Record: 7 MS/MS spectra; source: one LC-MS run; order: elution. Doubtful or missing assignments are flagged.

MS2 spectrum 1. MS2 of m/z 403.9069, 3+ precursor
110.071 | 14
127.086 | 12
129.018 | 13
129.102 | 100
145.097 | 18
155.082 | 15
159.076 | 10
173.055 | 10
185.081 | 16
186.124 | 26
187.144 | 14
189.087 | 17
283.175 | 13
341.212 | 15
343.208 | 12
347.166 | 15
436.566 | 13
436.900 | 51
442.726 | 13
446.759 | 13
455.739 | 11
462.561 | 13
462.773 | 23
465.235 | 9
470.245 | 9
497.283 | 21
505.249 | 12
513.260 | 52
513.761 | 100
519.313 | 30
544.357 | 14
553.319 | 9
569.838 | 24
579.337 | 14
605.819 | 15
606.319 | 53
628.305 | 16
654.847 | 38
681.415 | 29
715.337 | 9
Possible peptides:
  ATLDKHLRQK (99%)
Molecular formula: C52H92N18O15 | Error: -0.1 ppm | Protein's organism: Homo sapiens
Annotation: 110.071 = Imm-H, 129.102 = y1-H2O, 145.097 = a2, 155.082 = b2-H2O, 341.212 = y5^2+, 462.773 = y7^2+, 519.313 = y8^2+, 544.357 = y4, 569.838 = y9^2+, 681.415 = y5

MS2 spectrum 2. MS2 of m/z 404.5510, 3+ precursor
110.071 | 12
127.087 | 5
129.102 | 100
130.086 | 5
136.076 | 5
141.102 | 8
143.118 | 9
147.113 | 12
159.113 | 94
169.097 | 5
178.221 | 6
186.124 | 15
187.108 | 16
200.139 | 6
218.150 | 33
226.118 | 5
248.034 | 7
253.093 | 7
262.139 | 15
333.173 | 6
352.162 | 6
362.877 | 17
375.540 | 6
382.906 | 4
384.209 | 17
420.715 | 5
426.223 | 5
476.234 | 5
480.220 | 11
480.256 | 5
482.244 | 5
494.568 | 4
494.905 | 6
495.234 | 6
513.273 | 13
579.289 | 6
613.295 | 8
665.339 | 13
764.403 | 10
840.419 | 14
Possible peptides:
  SVGKGAVHDVKD (99%)
Molecular formula: C51H86N16O18 | Error: +0.5 ppm | Protein's organism: Homo sapiens
Annotation: 110.071 = Imm-H, 159.113 = a2, 169.097 = b2-H2O, 187.108 = b2, 226.118 = b3-H2O, 262.139 = y2, 352.162 = internal VHD, 375.540 = y11^3+, 420.715 = y8^2+, 426.223 = b9^2+, 476.234 = y4, 480.256 = internal HDVK, 513.273 = y10^2+, 613.295 = y5, 840.419 = y8

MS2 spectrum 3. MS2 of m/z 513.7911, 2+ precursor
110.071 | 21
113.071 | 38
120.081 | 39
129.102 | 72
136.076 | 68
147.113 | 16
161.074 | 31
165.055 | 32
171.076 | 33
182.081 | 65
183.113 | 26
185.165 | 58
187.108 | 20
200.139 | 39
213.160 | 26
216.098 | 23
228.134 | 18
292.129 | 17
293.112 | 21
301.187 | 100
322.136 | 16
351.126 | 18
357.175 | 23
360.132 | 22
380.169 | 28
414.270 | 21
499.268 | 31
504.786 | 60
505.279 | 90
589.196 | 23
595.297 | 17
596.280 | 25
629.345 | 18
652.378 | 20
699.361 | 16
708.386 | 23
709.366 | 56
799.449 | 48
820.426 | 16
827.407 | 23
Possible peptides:
  QVFTHLPGK (99%)
Molecular formula: C48H75N13O12 | Error: +1.8 ppm | Protein's organism: Homo sapiens
Annotation: 110.071 = Imm-H, 120.081 = Imm-F, 129.102 = y1-H2O, 147.113 = y1, 187.108 = y2-NH3, 200.139 = a2, 228.134 = b2, 301.187 = y3, 414.270 = y4, 499.268 = internal FTHL, 504.786 = prec-H2O^2+, 505.279 = prec-NH3^2+, 595.297 = b5-H2O, 596.280 = b5-NH3, 652.378 = y6, 708.386 = b6-H2O, 709.366 = b6-NH3, 799.449 = y7

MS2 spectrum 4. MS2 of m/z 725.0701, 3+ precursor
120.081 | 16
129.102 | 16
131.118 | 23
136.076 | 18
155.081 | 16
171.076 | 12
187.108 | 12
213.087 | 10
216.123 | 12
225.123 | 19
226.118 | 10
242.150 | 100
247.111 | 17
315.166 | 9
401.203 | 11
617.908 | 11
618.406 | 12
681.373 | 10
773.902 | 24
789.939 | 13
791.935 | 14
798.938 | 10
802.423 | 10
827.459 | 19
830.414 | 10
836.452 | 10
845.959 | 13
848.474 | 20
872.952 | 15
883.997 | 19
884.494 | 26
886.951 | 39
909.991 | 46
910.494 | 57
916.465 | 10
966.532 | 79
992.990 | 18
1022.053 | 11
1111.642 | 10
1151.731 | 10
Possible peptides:
  LQIGANTQAAQKLKDKEVAF (60%)
  none of these (40%)
Annotation: 120.081 = Imm-F, 225.123 = b2-NH3, 242.150 = b2, 836.452 = y7, 845.959 = y15^2+, 909.991 = y17^2+, 910.494 = y17^2+ M+1, 966.532 = y18^2+, 1022.053 = y19-NH3^2+

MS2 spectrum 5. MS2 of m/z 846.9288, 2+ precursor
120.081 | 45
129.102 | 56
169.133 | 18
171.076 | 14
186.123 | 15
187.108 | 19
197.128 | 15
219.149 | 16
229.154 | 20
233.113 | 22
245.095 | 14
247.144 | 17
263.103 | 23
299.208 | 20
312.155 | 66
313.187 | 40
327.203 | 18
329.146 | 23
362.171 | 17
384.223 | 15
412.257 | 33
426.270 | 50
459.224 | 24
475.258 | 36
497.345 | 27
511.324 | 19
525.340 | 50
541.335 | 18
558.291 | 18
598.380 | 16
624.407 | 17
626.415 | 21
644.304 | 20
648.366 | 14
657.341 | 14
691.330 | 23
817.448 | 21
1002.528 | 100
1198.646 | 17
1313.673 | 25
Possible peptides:
  LGKIEFEGQPVDFVD (99%)
Molecular formula: C78H117N17O25 | Error: +1.4 ppm | Protein's organism: Homo sapiens
Annotation: 120.081 = Imm-F, 233.113 = y2, 299.208 = b3, 312.155 = internal PVD, 362.171 = y3-H2O, 459.224 = internal PVDF, 541.335 = b5, 558.291 = internal PVDFV, 657.341 = b12^2+, 691.330 = y6, 817.448 = b7, 1002.528 = b9, 1198.646 = b11, 1313.673 = b12

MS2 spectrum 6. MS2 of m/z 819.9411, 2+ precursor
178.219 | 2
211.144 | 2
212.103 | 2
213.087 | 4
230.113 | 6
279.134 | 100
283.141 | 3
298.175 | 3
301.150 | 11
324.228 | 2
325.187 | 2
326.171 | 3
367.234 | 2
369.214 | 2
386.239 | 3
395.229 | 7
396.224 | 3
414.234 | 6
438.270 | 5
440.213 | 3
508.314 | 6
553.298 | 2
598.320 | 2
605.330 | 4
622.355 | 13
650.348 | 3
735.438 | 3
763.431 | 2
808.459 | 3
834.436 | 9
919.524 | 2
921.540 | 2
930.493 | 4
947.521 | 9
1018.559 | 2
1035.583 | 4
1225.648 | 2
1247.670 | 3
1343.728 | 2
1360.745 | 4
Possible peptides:
  SAAALPSPILNPDIPY (99%)
Molecular formula: C76H119N17O23 | Error: +0.7 ppm | Protein's organism: Homo sapiens
Annotation: 211.144 = internal LP, 212.103 = b3-H2O, 213.087 = internal PD, 230.113 = b3, 279.134 = y2, 283.141 = b4-H2O, 298.175 = internal LPS, 301.150 = b4, 324.228 = internal PIL, 325.187 = internal LNP, 326.171 = internal PDI, 369.214 = internal ALPS, 386.239 = a5, 395.229 = internal LPSP, 396.224 = b5-H2O, 414.234 = b5, 438.270 = internal PILN, 440.213 = internal LNPD, 508.314 = internal PSPIL, 598.320 = b7, 622.355 = internal PSPILN, 650.348 = internal PILNPD, 808.459 = b9, 921.540 = b10, 1018.559 = b11-NH3, 1035.583 = b11, 1225.648 = y11, 1247.670 = b13, 1343.728 = b14-NH3, 1360.745 = b14

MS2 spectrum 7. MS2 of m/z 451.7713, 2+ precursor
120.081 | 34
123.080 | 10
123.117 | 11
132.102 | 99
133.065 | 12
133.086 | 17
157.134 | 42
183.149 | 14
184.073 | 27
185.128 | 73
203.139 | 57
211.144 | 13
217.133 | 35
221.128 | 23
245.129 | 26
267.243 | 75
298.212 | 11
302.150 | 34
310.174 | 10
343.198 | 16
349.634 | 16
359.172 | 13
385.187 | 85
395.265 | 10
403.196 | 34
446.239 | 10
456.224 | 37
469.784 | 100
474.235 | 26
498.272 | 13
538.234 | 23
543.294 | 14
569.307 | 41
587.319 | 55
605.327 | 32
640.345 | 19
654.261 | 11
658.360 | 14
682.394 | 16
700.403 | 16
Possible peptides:
  IAIPFGTAL (99%)
Molecular formula: C44H71N9O11 | Error: +0.8 ppm | Protein's organism: Homo sapiens
Annotation: 120.081 = Imm-F, 132.102 = y1, 157.134 = a2, 185.128 = b2, 203.139 = y2, 298.212 = b3, 302.150 = internal PFG, 343.198 = y4-H2O, 395.265 = b4, 403.196 = internal PFGT, 474.235 = internal PFGTA, 587.319 = y6-H2O, 605.327 = y6, 682.394 = b7-H2O, 700.403 = b7

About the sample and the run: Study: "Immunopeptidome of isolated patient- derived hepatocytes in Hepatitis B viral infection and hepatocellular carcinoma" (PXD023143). The sample analysed here came from Homo sapiens. Enzyme: none (no digestion step). Measured on Orbitrap Fusion Lumos (HCD).